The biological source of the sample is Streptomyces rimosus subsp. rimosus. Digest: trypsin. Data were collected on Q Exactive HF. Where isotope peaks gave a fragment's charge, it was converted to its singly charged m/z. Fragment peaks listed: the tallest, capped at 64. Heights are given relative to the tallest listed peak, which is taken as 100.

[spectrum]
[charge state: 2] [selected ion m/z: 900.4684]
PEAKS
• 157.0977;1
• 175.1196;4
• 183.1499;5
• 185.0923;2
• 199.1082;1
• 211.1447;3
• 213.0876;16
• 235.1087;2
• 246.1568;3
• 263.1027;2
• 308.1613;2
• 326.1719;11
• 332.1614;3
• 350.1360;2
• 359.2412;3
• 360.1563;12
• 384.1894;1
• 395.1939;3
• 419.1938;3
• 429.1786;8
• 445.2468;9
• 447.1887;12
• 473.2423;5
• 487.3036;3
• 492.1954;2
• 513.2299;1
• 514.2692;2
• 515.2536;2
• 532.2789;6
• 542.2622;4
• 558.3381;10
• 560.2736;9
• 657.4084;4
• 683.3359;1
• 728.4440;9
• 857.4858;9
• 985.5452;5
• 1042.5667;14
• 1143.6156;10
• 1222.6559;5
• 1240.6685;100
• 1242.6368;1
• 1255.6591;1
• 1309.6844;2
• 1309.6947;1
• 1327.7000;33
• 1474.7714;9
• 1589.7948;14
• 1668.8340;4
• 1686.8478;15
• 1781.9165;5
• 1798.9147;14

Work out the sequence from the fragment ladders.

The neutral mass of the precursor (m/z 900.4684, 2+) is 1798.922 Da.

y series (read from the C-terminus; start 19.018, water plus a proton):
y1 175.1196: +156.1018 = R
y2 246.1568: +71.0372 = A
y3 359.2412: +113.0844 = L/I
y4 487.3036: +128.0624 = Q
y5 558.3381: +71.0345 = A
y6 657.4084: +99.0703 = V
y7 728.4440: +71.0356 = A
y8 857.4858: +129.0418 = E
y9 985.5452: +128.0594 = Q
y10 1042.5667: +57.0215 = G
y11 1143.6156: +101.0489 = T
y12 1240.6685: +97.0529 = P
y13 1327.7000: +87.0315 = S
y14 1474.7714: +147.0714 = F
y15 1589.7948: +115.0234 = D
y16 1686.8478: +97.0530 = P
From the last y ion to the intact peptide (MH+): 113.08 = L/I

Here is the b series, read from the N-terminus and starting from a proton (1.007):
b2 211.1447: +210.1374 = a mass that would fit L/I + P
b3 326.1719: +115.0272 = D
b4 473.2423: +147.0704 = F
b5 560.2736: +87.0313 = S

Calculated mass 1798.921 Da; matched peptide LPDFSPTGQEAVAQLAR. The ladders do not distinguish L from I.

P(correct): 99%
What each peak is:
157.0977: internal SP-CO
175.1196: y1
183.1499: a2
185.0923: internal SP
199.1082: internal PT
211.1447: b2
213.0876: internal PD
235.1087: internal FS
246.1568: y2
263.1027: internal DF
308.1613: b3-H2O
326.1719: b3
332.1614: internal FSP
350.1360: internal DFS
359.2412: y3
360.1563: internal PDF
384.1894: internal PTGQ
445.2468: a4
447.1887: internal PDFS
473.2423: b4
487.3036: y4
513.2299: internal PTGQE
532.2789: a5
542.2622: b5-H2O
558.3381: y5
560.2736: b5
657.4084: y6
728.4440: y7
857.4858: y8
985.5452: y9
1042.5667: y10
1143.6156: y11
1222.6559: y12-H2O
1240.6685: y12
1309.6844: y13-H2O
1327.7000: y13
1474.7714: y14
1589.7948: y15
1668.8340: y16-H2O
1686.8478: y16